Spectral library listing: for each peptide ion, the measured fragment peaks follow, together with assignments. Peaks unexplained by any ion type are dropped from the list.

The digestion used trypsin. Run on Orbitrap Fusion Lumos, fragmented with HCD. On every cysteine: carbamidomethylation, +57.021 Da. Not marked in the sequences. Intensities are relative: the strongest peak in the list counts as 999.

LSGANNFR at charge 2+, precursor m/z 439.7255
(173.127 181) (a2)
(175.118 273) (y1)
(201.122 62) (b2)
(240.133 86) (b3-18)
(322.185 53) (y2)
(419.202 62) (y3-17)
(436.227 54) (y3)
(550.270 170) (y4)
(621.308 93) (y5)
(661.301 53) (y6-17)
(678.327 581) (y6)
(747.349 77) (y7-18)
(748.332 57) (y7-17)
(765.359 999) (y7)
ID confidence: secure, 99%

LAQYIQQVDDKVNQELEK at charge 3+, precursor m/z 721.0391
(157.132 308) (a2)
(185.127 311) (b2)
(200.102 181) (AQ internal)
(242.148 141) (IQ internal)
(264.133 227) (QY-28 internal)
(276.154 150) (y2)
(292.127 169) (QY internal)
(313.185 450) (b3)
(363.164 209) (AQY internal)
(389.237 204) (y3)
(405.211 254) (QYI internal)
(476.247 229) (b4)
(551.787 205) (y9^2+)
(609.300 201) (y10^2+)
(658.835 170) (y11^2+)
(713.857 185) (y12-18^2+)
(714.350 320) (y12-17^2+)
(722.863 330) (y12^2+)
(760.379 503) (y6)
(777.887 319) (y13-18^2+)
(778.381 999) (y13-17^2+)
(786.892 391) (y13^2+)
(843.433 765) (y14^2+)
(859.446 373) (y7)
(924.965 773) (y15^2+)
(980.483 464) (y16-17^2+)
(987.540 227) (y8)
(988.994 285) (y16^2+)
(1024.511 263) (y17^2+)
(1102.567 236) (y9)
(1217.593 650) (y10)
(1316.660 493) (y11)
(1427.691 192) (y12-17)
(1444.720 298) (y12)
(1555.755 160) (y13-17)
ID confidence: secure, 99%